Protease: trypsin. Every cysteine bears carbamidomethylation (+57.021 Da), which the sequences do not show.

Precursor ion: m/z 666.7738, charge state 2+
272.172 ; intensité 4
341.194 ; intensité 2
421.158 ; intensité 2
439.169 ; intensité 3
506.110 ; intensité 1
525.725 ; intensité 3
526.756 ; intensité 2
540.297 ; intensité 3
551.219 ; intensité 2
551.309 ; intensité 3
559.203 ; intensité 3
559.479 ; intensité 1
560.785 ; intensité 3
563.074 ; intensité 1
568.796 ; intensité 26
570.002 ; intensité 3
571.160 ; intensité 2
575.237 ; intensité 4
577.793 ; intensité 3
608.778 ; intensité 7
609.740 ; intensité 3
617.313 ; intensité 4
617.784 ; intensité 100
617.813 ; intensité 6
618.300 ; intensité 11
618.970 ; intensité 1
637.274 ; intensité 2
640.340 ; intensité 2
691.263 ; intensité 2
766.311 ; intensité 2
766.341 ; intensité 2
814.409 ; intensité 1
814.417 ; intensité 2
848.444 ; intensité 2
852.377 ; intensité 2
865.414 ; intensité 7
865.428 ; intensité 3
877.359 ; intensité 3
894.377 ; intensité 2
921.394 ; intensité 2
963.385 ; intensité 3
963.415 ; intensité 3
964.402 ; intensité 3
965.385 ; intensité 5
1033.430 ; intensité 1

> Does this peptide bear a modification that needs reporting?
Yes, the peptide has phosphorylation on S4 and phosphorylation on S8.

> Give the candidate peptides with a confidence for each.
LAES[Phospho]REQS[Phospho]PR
Conf.: 0.99

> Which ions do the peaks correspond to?
272.172,y2
341.194,y3-H3PO4
421.158,y3-H2O
439.169,y3
525.725,y8-H3PO4(2+)
617.784,prec-H3PO4(2+)
637.274,b5
766.311,b6
852.377,y6
877.359,b7-NH3
894.377,b7
921.394,y7-H3PO4
963.385,b8-H3PO4

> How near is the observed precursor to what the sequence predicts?
m/z calculated: 666.7709. Resulting error: +4.4 ppm.

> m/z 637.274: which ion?
m/z 637.274, ion b5, the first 5 residues (LAESR), charge 1+.

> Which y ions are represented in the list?
y2, y3 and y6.

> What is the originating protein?
Phostensin (PPP1R18, Q6NYC8), residues 206 to 215.